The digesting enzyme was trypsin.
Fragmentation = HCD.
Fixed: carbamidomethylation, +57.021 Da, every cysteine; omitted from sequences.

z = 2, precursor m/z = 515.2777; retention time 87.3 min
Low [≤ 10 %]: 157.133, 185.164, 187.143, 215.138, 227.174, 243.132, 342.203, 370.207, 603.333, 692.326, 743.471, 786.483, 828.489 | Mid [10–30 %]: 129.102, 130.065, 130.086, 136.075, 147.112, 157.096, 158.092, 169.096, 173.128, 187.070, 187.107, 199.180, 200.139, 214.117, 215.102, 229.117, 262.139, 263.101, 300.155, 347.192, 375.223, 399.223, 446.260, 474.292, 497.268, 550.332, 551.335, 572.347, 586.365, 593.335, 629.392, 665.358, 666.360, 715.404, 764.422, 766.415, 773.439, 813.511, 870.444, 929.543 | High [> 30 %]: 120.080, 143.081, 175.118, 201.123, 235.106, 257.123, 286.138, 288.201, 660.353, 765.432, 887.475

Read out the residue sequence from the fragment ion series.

Precursor (2+) at m/z 515.2777: neutral mass 1028.541 Da.

y ions, from the C-terminus, starting at water plus a proton (19.018):
y1 147.112: +128.094 = K
y2 262.139: +115.027 = D
y3 375.223: +113.084 = L/I
y4 474.292: +99.069 = V
y5 603.333: +129.041 = E
y6 660.353: +57.020 = G
y7 773.439: +113.086 = L/I
y8 887.475: +114.036 = N
Last y ion to MH+: 142.07 = a mass that would fit A + A

From the N-terminus, the b series, with one proton (1.007) as its origin:
b 143.081: +142.074 = a mass that would fit A + A
b 257.123: +114.042 = N
b 370.207: +113.084 = L/I

From these steps alone: [142.074]NLGEVLDK. Leu and Ile weigh the same, so both are written L.

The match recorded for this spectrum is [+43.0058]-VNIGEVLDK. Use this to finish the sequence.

142.074 = [+43.0058]-V (calculated 142.074)
The whole peptide comes to 1028.550 Da, against 1028.541 measured.

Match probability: 99%
Explained peaks: y1-H2O+ 129.102 | y1-NH3+ 130.086 | b1+ 143.081 | y1+ 147.112 | b2+ 257.123 | y2+ 262.139 | int. GEV 286.138 | int. IGE 300.155 | int. EVL 342.203 | b3+ 370.207 | y3+ 375.223 | int. IGEV 399.223 | y4+ 474.292 | y5+ 603.333 | y6+ 660.353 | y7+ 773.439 | y8+ 887.475